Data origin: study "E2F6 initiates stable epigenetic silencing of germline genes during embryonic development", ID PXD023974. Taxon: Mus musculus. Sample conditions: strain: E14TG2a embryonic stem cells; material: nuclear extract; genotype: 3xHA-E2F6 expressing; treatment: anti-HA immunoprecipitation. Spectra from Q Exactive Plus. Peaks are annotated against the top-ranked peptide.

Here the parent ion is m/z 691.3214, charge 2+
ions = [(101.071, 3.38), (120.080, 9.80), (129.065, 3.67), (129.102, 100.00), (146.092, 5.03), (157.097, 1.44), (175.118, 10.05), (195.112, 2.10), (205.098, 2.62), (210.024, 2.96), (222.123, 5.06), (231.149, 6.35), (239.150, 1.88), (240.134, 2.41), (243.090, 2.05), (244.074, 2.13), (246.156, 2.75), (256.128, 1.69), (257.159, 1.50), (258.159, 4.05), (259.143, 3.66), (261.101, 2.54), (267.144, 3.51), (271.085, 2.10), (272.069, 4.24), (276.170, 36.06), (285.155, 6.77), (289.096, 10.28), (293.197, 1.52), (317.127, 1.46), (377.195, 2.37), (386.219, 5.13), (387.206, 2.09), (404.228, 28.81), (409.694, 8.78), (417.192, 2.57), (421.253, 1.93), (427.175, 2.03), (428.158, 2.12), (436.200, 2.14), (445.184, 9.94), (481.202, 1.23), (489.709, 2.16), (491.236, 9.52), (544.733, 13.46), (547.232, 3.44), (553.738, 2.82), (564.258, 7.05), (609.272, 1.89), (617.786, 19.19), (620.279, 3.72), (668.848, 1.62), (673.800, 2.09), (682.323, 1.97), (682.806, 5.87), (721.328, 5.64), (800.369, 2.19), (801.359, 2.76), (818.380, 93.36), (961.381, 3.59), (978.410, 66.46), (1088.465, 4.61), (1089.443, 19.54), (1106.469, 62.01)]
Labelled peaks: 175.118 (y1) | 246.156 (y2) | 377.195 (y3) | 491.236 (y4) | 620.279 (y5) | 721.328 (y6) | 818.380 (y7) | 409.694 (y7^2) | 978.410 (y8) | 489.709 (y8^2) | 1106.469 (y9) | 553.738 (y9^2) | 617.786 (y10^2) | 276.170 (b2) | 404.228 (b3) | 564.258 (b4) | 800.369 (y7-H2O) | 801.359 (y7-NH3) | 961.381 (y8-NH3) | 1088.465 (y9-H2O) | 1089.443 (y9-NH3) | 544.733 (y9-H2O^2) | 609.272 (y10-NH3^2) | 258.159 (b2-H2O) | 259.143 (b2-NH3) | 386.219 (b3-H2O) | 387.206 (b3-NH3) | 547.232 (b4-NH3) | 682.806 (precursor-NH3^2) | 257.159 (internal KQ) | 261.101 (internal QC[Carbamidomethyl]-CO) | 289.096 (internal QC[Carbamidomethyl]) | 317.127 (internal NMA) | 417.192 (internal KQC[Carbamidomethyl]) | 101.071 (imm. Q) | 120.080 (imm. F)
Rank 1: FKQC[Carbamidomethyl]PTENMAR
Estimated confidence: 0.99
Precursor mass error: +0.3 ppm
Source protein: U4/U6 small nuclear ribonucleoprotein Prp3 (Prpf3, Q922U1)
Protein positions: 648-658
Precursor neutral mass: 1380.628 Da
Residues the ladder does not order: none